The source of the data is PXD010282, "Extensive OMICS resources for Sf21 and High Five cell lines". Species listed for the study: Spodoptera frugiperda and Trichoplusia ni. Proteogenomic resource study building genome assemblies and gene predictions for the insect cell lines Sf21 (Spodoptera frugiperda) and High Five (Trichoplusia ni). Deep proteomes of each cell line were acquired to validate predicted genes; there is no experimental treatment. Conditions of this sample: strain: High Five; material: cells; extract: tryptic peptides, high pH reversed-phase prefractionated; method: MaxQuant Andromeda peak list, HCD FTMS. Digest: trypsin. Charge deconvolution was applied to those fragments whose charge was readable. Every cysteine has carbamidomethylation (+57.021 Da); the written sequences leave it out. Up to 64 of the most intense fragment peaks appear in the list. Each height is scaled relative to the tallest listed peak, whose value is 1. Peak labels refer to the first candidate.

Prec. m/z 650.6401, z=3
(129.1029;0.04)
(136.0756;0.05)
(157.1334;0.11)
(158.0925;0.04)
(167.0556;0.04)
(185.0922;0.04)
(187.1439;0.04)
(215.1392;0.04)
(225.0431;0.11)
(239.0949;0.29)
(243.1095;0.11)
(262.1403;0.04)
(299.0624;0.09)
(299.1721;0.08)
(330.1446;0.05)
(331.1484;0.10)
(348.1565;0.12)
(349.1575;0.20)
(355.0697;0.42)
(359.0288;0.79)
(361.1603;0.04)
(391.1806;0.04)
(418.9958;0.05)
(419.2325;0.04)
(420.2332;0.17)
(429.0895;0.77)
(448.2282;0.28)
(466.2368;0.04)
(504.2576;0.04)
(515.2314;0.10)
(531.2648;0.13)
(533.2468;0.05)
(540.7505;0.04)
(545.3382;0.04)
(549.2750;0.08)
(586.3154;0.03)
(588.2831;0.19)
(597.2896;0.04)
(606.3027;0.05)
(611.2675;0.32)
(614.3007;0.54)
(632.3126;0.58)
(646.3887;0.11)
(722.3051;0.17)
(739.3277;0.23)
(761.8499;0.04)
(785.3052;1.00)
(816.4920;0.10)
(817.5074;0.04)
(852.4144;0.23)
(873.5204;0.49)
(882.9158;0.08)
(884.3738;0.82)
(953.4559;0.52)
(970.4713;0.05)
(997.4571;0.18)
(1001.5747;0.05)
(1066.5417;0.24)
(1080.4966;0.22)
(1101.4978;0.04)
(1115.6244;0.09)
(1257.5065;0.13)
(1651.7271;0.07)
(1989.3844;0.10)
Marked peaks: 262.1403 -> y2 +DK, 391.1806 -> y3 +E, 611.2675 -> y5 +GY, 739.3277 -> y6 +Q, 852.4144 -> y7 +I, 953.4559 -> y8 +T, 1066.5417 -> y9 +I, 785.3052 -> b7, 884.3738 -> b8 +V, 997.4571 -> b9 +I, 606.3027 -> b11^2 +TI, 129.1029 -> y1-H2O, 722.3051 -> y6-NH3, 361.1603 -> y6-H2O^2, 632.3126 -> y11-NH3^2, 1080.4966 -> b10-H2O, 540.7505 -> b10-H2O^2, 597.2896 -> b11-H2O^2, 187.1439 -> internal-IT-CO, 215.1392 -> internal-IT, 299.1721 -> internal-IQG, 136.0756 -> imm. Y
ID: RGEPDDDVITIQGYEDK (99%)
Modified residues: none | Theoretical neutral mass: 1948.9014 Da | Mass error: -1.5 ppm | Intensity explained: 44% | Cleavages seen: 8 of 16 | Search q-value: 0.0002 | From protein: Vigilin-like (LOC113506981, A0A7E5WZK8) | Location: 1067-1083 | Measured neutral mass: 1948.898 Da | Order not fixed by the main ion series: R1-D7, G13-Y14, D16-K17